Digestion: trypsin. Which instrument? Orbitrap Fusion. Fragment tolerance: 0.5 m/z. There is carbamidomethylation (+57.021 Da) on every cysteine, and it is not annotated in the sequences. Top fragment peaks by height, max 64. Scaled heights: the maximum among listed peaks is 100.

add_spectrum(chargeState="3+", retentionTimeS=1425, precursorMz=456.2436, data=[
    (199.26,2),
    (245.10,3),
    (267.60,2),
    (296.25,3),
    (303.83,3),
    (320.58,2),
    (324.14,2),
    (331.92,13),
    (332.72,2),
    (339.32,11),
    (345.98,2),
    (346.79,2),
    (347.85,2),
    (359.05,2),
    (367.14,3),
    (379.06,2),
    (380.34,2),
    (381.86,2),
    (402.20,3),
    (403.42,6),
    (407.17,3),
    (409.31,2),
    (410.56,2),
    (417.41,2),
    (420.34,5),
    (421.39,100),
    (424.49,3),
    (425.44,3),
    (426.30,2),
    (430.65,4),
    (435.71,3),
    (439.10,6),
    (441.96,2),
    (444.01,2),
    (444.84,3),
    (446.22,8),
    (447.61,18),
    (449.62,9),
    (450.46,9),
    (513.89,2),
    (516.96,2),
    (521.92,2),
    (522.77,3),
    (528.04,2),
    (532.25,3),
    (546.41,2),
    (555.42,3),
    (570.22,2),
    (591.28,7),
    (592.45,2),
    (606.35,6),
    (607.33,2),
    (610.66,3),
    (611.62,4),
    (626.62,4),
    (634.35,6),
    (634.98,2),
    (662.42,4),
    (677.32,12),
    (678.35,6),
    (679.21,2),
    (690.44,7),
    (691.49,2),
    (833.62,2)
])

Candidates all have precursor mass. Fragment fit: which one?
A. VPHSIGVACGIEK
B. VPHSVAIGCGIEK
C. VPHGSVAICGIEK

(A)

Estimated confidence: 99%
Identified fragments: y4 at 446.22; y5 at 606.35; y6 at 677.32; y6²⁺ at 339.32; y12²⁺ at 634.35; b4 at 421.39; b6 at 591.28; b6²⁺ at 296.25; b7 at 690.44; b6 iso1 at 592.45; y5 iso1 at 607.33; y6 iso1 at 678.35; b7 iso1 at 691.49